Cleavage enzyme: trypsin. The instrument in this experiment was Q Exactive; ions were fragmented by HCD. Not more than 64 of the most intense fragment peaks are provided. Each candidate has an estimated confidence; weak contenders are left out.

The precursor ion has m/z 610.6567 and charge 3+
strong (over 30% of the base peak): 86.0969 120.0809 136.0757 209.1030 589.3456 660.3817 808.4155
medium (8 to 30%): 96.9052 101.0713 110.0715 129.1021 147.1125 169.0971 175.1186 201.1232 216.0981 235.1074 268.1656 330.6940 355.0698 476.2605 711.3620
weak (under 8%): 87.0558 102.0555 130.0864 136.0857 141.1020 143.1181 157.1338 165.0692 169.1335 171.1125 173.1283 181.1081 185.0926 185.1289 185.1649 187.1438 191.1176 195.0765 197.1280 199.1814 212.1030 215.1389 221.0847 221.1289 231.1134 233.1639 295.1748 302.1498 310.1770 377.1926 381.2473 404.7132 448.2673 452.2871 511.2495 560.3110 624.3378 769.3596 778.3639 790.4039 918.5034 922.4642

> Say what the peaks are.
y(1) +K = 147.1125, y(2) +Y = 310.1770, y(4) +NS = 511.2495, y(5) +L = 624.3378, y(6) +S = 711.3620, y(7) +P = 808.4155, y(7)++ = 404.7132, y(8) +N = 922.4642, b(2) +HA = 209.1030, b(4) +PA = 377.1926, b(5) +V = 476.2605, b(6) +L = 589.3456, b(6)++ = 295.1748, b(7) +A = 660.3817, b(7)++ = 330.6940, y(1)-H2O = 129.1021, y(1)-NH3 = 130.0864, y(7)-H2O = 790.4039, a(2) = 181.1081, a(5) = 448.2673, AP-CO internal = 141.1020, AV-CO internal = 143.1181, LA-CO internal = 157.1338, AP internal = 169.0971, AV internal = 171.1125, SL-CO internal = 173.1283, PS internal = 185.0926, LA internal = 185.1289, SL internal = 201.1232, NP internal = 212.1030, TN internal = 216.0981, PAV internal = 268.1656, PAVL internal = 381.2473, PAVLA internal = 452.2871, immonium L/I = 86.0969, immonium N = 87.0558, immonium H = 110.0715, immonium F = 120.0809, immonium Y = 136.0757

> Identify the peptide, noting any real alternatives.
HAPAVLAFTNPSLNSYK, confident